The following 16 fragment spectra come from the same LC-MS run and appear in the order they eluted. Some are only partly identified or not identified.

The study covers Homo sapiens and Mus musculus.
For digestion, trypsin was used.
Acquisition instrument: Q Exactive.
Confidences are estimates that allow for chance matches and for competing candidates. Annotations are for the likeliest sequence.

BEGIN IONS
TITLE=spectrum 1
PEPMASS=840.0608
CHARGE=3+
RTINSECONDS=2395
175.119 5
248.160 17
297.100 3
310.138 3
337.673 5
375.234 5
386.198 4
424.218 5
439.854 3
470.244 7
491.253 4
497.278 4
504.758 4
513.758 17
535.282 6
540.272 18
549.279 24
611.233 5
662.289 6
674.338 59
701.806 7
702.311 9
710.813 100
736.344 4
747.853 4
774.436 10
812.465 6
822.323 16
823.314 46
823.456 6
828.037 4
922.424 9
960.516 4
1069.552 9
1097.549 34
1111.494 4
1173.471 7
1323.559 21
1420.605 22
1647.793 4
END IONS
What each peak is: none made
Rank 1: no peptide assigned

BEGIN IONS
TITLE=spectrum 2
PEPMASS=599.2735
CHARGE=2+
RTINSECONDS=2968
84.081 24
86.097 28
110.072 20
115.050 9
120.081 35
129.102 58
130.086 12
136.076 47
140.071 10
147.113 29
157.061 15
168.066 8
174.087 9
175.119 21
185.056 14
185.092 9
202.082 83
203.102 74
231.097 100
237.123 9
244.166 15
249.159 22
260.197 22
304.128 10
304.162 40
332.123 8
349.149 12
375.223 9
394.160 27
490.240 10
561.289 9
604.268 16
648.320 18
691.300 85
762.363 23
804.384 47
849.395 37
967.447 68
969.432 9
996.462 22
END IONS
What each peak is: 147.113 is y1+, 260.197 is y2+, 375.223 is y3+, 561.289 is y5+, 648.320 is y6+, 762.363 is y7+, 849.395 is y8+, 996.462 is y9+, 202.082 is b2+, 349.149 is b3+, 129.102 is y1-H2O+, 130.086 is y1-NH3+, 185.056 is b2-NH3+, 332.123 is b3-NH3+, 174.087 is a2+, 84.081 is Imm-K-NH3, 86.097 is Imm-L/I, 120.081 is Imm-F
Rank 1: SNFSNSADDIK (99%)
Mods: none | Elemental formula: C49H76N14O21 | Mass error: +1.3 ppm | Cleavages seen: 8 of 10 | Protein: Chromobox protein homolog 5 (CBX5, P45973) | Organism: Homo sapiens | Order not shown by the fragments: S1-N2, A7-D8
Looks chimeric with: TEYLSNADER/2 at m/z 599.27, with 175.119 is y1+, 231.097 is b2+, 304.162 is y2+, 394.160 is b3+, 604.268 is y5+, 691.300 is y6+, 804.384 is y7+, 967.447 is y8+

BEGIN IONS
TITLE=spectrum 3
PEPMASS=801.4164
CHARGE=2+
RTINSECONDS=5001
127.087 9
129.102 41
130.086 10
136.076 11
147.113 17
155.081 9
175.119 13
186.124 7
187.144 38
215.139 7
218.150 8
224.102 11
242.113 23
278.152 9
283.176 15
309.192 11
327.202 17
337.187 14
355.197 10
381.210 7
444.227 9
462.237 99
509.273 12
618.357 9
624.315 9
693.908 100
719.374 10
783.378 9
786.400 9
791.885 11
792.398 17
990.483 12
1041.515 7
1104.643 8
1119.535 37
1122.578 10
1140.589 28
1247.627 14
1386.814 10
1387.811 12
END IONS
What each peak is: 147.113 is y1+, 278.152 is y2+, 462.237 is y4+, 719.374 is y7+, 1119.535 is y11+, 1247.627 is y12+, 624.315 is y12++, 155.081 is b2+, 242.113 is b3+, 355.197 is b4+, 1041.515 is b11+, 1140.589 is b12+, 129.102 is y1-H2O+, 130.086 is y1-NH3+, 444.227 is y4-H2O+, 224.102 is b3-H2O+, 337.187 is b4-H2O+, 1122.578 is b12-H2O+, 127.087 is a2+, 327.202 is a4+, 186.124 is int(KG)
Rank 1: GPSLKGDLDASVPSMK (99%)
Mods: none | Elemental formula: C68H116N18O24S | Mass error: +3.2 ppm | Cleavages seen: 9 of 15 | Protein: Neuroblast differentiation-associated protein AHNAK (AHNAK, Q09666) | Organism: Homo sapiens | Order not shown by the fragments: G1-P2, G6-D9, A10-S11, P13-S14

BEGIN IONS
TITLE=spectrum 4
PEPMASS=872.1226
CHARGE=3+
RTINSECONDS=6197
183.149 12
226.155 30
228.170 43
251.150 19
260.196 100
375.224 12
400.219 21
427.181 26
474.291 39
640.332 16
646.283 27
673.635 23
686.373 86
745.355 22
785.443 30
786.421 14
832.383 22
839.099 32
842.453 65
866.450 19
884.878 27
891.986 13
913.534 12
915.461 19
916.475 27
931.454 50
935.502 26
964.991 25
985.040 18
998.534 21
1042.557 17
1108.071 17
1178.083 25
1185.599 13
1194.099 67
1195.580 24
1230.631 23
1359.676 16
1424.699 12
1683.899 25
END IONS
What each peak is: none made
Rank 1: unidentified

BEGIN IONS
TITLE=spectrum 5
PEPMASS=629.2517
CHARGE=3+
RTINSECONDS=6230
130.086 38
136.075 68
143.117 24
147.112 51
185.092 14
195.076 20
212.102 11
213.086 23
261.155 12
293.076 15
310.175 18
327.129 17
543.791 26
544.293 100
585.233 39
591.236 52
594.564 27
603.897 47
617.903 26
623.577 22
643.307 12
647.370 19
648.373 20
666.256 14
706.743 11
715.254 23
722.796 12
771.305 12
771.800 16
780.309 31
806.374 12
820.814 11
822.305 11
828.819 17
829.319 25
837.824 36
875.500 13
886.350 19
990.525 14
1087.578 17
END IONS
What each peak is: none made
Rank 1: unassigned

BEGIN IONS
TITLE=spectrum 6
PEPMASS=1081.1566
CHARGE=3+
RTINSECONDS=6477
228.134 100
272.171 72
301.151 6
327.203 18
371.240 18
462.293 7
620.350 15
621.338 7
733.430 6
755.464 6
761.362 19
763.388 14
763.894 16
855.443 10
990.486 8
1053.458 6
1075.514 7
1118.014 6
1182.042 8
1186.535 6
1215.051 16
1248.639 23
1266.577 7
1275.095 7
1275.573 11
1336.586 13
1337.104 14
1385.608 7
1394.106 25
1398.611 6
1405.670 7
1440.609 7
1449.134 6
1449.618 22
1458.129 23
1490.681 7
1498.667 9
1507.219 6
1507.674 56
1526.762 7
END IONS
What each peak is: none made
Rank 1: unknown

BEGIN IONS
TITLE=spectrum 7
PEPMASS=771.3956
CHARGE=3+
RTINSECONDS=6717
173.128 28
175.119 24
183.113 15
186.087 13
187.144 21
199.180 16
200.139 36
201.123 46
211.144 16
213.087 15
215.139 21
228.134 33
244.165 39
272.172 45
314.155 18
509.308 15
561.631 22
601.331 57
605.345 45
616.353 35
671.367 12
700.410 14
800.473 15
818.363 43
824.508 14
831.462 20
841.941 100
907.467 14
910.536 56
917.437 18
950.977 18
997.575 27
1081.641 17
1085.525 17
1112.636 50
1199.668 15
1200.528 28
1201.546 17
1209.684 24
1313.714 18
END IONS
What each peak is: 175.119 is y1+, 601.331 is y5+, 910.536 is y8+, 997.575 is y9+
Rank 1: QLMNQSQNEELSPLVPVETR (90%)
Mods: none | Elemental formula: C97H162N28O35S | Mass error: +7.4 ppm | Cleavages seen: 4 of 19 | Protein: Centrosomal protein of 97 kDa (CEP97, Q8IW35) | Organism: Homo sapiens | Order not shown by the fragments: Q1-L11, P13-V15, P16-T19
Looks chimeric with: NLNSPALLEDSVIR/2 at m/z 770.92, with 228.134 is b2+, 831.462 is y7+, 1112.636 is y10+, 1199.668 is y11+, 1313.714 is y12+

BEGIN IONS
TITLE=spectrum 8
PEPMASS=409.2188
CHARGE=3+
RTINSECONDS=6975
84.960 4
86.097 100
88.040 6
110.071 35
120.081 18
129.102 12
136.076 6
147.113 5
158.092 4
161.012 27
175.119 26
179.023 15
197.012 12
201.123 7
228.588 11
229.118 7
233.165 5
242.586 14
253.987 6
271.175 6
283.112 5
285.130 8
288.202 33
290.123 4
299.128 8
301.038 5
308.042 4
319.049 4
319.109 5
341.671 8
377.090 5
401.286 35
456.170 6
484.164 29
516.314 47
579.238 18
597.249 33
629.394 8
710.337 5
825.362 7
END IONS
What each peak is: none made
Rank 1: unassigned

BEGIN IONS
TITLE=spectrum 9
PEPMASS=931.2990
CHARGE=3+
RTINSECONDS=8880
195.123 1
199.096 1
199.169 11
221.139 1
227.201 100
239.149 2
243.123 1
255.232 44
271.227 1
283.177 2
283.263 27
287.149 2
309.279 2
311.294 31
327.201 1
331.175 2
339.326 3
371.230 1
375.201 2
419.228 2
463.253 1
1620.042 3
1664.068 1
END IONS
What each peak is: none made
Rank 1: no peptide assigned

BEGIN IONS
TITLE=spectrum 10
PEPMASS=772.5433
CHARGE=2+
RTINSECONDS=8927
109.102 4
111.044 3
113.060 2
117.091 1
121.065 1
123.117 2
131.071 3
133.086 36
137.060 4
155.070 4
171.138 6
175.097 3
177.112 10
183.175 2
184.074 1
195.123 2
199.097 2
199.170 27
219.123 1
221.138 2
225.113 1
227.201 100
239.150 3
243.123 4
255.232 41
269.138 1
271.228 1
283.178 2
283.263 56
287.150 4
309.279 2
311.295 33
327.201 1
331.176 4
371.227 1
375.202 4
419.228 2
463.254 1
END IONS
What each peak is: none made
Rank 1: unassigned

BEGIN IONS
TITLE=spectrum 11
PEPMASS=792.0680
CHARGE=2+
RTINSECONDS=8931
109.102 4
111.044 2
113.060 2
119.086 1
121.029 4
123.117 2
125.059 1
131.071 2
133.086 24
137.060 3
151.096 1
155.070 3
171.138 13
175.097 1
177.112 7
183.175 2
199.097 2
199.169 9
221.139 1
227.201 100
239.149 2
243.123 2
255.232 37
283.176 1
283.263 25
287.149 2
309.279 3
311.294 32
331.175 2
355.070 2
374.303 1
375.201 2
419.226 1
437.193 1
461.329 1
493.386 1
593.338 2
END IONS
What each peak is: none made
Rank 1: not identified

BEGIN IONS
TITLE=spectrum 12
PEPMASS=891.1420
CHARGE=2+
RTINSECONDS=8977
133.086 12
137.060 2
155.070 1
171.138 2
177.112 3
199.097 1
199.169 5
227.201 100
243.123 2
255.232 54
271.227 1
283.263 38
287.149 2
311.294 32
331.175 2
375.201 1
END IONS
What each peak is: none made
Rank 1: unidentified

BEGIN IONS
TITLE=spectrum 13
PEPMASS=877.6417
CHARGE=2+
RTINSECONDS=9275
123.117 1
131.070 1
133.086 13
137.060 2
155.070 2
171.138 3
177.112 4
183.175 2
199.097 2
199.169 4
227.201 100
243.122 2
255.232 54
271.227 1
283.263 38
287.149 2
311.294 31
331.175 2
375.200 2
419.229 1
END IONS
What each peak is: none made
Rank 1: no reliable match

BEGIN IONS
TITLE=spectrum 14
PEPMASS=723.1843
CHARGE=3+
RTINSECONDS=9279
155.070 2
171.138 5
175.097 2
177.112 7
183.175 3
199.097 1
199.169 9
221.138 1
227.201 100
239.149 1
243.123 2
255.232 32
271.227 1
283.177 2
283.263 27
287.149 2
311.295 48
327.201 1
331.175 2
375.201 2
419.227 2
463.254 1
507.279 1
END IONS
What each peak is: none made
Rank 1: none found

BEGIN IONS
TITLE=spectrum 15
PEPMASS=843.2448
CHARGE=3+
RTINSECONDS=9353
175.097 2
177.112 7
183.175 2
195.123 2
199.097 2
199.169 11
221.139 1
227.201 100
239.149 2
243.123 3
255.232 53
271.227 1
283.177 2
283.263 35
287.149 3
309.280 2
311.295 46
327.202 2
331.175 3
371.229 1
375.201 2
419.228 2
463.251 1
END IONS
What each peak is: none made
Rank 1: unidentified

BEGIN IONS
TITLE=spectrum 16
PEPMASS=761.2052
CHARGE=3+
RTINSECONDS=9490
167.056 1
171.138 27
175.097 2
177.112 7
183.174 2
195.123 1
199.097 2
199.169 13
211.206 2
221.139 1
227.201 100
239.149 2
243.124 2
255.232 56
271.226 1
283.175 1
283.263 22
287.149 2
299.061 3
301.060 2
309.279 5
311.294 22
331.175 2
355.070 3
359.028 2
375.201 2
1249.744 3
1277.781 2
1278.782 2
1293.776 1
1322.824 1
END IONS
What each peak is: none made
Rank 1: no reliable match